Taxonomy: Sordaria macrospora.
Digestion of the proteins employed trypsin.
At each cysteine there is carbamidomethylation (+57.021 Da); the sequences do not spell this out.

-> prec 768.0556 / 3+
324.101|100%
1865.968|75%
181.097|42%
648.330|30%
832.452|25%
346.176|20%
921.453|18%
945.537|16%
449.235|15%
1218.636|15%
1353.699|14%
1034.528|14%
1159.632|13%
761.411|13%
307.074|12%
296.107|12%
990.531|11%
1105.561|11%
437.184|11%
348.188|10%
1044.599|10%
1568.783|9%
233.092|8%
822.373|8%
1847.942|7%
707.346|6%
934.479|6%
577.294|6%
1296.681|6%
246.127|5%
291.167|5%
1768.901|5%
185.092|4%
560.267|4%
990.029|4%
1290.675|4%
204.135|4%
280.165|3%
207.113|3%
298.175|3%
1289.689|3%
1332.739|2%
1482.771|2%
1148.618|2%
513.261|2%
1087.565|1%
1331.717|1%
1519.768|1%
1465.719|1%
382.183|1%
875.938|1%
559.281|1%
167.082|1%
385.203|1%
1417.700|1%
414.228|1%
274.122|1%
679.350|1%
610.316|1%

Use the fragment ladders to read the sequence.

Given a precursor m/z of 768.0556 and a charge of 3+, the neutral mass equals 2301.145 Da.

Reading the y ions from the C-terminus, with water plus a proton (19.018) as the start:
y2 204.135: +185.117 = a gap (could be G + K, in either order)
y3 291.167: +87.032 = S
y4 348.188: +57.021 = G
y5 449.235: +101.047 = T
y6 577.294: +128.059 = Q
y7 648.330: +71.036 = A
y8 761.411: +113.081 = L/I
y9 832.452: +71.041 = A
y10 945.537: +113.085 = L/I
y11 1044.599: +99.062 = V
y12 1159.632: +115.033 = D
y13 1296.681: +137.049 = H
y14 1353.699: +57.018 = G
y16 1568.783: +215.084 = a gap (could be N + T, or Q + S, in either order)
y18 1768.901: +200.118 = a gap (could be L/I + S, or T + V, in either order)
y19 1865.968: +97.067 = P
Subtract the last y ion from the whole peptide (MH+): 436.18 = a gap, left open

b fragments, read from the N-terminus, starting with one proton (1.007):
b2 324.101: +323.094 = a gap (could be C(+57.02) + Y, in either order)
b3 437.184: +113.083 = L/I

Putting the steps together: [323.094 Da]LP[200.118 Da][215.084 Da]GHDVLALAQTGS[185.117 Da]. This is not a full sequence. Each L may be isoleucine.

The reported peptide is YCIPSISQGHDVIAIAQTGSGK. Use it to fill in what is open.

YC(cam) accounts for the 323.094 gap (calc. 323.094).
SI accounts for the 200.118 gap (calc. 200.116).
SQ accounts for the 215.084 gap (calc. 215.091).
GK accounts for the 185.117 gap (calc. 185.116).
Its calculated mass is 2301.142 Da, and the precursor gives 2301.145.

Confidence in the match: 99%
Annotated peaks: [(167.082, "internal-PS-18"), (185.092, "internal-PS"), (204.135, "y2"), (246.127, "internal-CI-28"), (274.122, "internal-CI"), (280.165, "internal-IPS-18"), (291.167, "y3"), (296.107, "a2"), (298.175, "internal-IPS"), (324.101, "b2"), (348.188, "y4"), (437.184, "b3"), (449.235, "y5"), (559.281, "y6-18"), (560.267, "y6-17"), (577.294, "y6"), (648.330, "y7"), (761.411, "y8"), (832.452, "y9"), (945.537, "y10"), (990.029, "y20^2"), (1044.599, "y11"), (1159.632, "y12"), (1296.681, "y13"), (1353.699, "y14"), (1568.783, "y16"), (1768.901, "y18"), (1847.942, "y19-18"), (1865.968, "y19")]